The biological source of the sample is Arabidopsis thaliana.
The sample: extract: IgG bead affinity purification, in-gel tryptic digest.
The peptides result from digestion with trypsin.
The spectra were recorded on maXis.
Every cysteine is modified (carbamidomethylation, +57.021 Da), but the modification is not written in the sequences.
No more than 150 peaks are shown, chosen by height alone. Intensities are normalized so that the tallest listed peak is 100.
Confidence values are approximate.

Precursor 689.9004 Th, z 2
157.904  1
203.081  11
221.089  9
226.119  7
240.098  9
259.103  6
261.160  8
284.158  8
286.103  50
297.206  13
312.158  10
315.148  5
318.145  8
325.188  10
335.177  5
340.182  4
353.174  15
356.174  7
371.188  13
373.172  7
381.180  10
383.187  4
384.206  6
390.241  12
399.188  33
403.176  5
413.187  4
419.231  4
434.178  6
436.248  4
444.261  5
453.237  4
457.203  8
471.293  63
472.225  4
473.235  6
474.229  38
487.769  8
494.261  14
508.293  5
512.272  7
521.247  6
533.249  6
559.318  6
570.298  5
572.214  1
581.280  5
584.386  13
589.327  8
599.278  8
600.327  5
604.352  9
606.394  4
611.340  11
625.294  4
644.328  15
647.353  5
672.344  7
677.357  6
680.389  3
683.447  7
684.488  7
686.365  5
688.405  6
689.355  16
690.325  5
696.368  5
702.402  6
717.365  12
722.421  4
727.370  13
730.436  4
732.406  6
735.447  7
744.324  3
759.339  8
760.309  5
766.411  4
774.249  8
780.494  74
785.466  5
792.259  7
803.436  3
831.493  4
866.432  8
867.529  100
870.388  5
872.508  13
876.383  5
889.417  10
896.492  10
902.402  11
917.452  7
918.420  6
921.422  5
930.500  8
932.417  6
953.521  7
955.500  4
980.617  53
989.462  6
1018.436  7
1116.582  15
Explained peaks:
226.119 internal PQ
284.158 internal SPV
286.103 b2
325.188 internal PQV
381.180 b3-18
399.188 b3
471.293 y4
494.261 b4-18
512.272 b4
683.447 y6
780.494 y7
867.529 y8
980.617 y9
1116.582 b10-17
Proposed peptide: [Acetyl]-ENLISPVLPQVK, probability 0.80; something else, probability 0.20
Neutral mass: 1377.786 Da